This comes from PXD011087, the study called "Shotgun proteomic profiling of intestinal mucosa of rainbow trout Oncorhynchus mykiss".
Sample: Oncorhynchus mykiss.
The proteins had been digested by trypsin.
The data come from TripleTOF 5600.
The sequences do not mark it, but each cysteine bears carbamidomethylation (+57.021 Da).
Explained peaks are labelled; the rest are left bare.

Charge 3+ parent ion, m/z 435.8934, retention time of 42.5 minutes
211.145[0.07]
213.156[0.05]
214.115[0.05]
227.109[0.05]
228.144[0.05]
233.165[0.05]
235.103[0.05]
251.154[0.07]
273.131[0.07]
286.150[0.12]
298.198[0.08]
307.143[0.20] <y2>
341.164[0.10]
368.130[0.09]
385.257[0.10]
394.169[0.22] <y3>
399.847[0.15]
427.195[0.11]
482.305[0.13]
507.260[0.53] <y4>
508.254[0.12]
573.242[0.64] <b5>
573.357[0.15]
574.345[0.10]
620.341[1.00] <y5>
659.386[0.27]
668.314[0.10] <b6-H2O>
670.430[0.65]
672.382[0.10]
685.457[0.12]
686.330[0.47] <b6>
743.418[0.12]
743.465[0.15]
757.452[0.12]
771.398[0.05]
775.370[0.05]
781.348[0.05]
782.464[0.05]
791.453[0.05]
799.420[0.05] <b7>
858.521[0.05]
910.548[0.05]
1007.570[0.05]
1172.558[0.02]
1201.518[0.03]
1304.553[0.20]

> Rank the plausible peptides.
THGNYLLLSCK
Est. probability: 99%